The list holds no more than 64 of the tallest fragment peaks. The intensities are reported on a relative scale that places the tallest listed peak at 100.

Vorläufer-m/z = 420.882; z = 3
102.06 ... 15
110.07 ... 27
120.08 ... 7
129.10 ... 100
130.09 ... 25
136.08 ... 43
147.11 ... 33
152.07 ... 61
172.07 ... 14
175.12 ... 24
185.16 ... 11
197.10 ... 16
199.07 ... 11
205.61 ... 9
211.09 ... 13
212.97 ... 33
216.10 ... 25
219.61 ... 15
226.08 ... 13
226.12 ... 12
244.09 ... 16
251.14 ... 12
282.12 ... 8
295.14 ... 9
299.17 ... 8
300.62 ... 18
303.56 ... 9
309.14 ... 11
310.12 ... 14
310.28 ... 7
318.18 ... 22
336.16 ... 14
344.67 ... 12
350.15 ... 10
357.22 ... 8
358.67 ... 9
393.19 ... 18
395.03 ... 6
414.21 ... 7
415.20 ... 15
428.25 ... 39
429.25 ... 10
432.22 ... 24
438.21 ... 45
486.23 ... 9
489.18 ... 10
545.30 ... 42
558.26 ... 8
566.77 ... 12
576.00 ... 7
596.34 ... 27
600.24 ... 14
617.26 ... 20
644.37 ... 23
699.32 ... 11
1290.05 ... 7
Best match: not identified
Measured neutral mass: 1259.624 Da

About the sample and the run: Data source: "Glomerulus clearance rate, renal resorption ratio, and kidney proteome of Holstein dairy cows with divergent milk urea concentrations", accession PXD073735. The sample was prepared from Bos taurus. Conditions of this sample: strain: German Holstein; material: kidney cortex and medulla; medium: total mixed ration, 15% crude protein. The protease used was trypsin. Instrument | Q Exactive HF.